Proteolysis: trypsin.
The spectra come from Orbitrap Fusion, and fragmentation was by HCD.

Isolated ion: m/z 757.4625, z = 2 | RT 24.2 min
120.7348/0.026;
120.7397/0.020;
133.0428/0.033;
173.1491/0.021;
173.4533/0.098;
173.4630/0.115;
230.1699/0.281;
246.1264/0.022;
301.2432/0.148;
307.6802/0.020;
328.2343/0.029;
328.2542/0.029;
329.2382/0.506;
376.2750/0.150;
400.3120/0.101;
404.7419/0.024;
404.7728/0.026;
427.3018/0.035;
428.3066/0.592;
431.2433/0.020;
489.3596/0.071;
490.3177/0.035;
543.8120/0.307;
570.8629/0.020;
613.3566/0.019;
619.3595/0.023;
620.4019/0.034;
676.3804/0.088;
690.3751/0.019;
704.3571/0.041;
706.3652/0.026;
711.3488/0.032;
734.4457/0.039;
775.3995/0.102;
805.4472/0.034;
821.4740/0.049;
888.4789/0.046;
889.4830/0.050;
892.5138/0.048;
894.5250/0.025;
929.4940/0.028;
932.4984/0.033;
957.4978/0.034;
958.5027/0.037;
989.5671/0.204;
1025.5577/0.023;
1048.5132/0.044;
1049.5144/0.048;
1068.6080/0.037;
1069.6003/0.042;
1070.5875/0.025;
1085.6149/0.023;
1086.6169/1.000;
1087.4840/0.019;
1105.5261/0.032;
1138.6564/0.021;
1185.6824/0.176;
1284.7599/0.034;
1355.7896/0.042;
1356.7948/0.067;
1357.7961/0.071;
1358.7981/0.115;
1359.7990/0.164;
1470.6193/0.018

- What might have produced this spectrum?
  [TMT6plex]-VVPPASNMLK[TMT6plex] (prob. 0.99)

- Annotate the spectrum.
  intact tag (230.1699); a1 (301.2432); b1 (329.2382); y1 (376.2750); a2 (400.3120); b2 (428.3066); y2 (489.3596); y8++ (543.8120); y3 (620.4019); y4 (734.4457); y5 (821.4740); y6 (892.5138); b7 (894.5250); y7 (989.5671); b8 (1025.5577); y8-H2O (1068.6080); y8-NH3 (1069.6003); y8 (1086.6169); b9 (1138.6564); y9 (1185.6824)
Further peaks fit a co-eluting peptide: [TMT6plex]-SNLC[Carbamidomethyl]ALC[Carbamidomethyl]IGDEQGENK[TMT6plex] [z=3] - b2 (431.2433); y2 (490.3177); y3 (619.3595); y4 (676.3804); b4 (704.3571); b5 (775.3995); b6 (888.4789); b7 (1048.5132); y8 (1105.5261)